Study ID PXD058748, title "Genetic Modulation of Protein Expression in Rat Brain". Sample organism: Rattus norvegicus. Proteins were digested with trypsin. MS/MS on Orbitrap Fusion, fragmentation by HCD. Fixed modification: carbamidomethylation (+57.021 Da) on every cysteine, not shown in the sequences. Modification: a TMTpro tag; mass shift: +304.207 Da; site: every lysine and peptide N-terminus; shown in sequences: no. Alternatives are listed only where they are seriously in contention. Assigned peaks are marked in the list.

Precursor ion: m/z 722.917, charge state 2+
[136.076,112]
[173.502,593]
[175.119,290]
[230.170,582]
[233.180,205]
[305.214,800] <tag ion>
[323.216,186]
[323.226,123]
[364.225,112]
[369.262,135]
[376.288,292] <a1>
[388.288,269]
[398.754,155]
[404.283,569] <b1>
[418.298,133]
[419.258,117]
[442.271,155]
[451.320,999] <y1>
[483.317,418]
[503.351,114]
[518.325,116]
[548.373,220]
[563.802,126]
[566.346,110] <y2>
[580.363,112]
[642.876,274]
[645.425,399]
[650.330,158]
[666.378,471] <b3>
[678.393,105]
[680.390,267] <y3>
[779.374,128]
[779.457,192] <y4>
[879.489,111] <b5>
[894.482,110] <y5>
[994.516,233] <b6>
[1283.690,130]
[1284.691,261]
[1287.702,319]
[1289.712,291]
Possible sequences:
#1 VFDVNDK [very strong, 99%]
Modifications: only the fixed ones | Molecular formula: C53[13C]14H107N11[15N]4O19 | Calculated monoisotopic mass: 1443.8219 Da | Intensity explained: 40% | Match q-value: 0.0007 | Protein: Ephrin-A5 (Efna5, P97605) | Location: 174-180 | Organism: Rattus norvegicus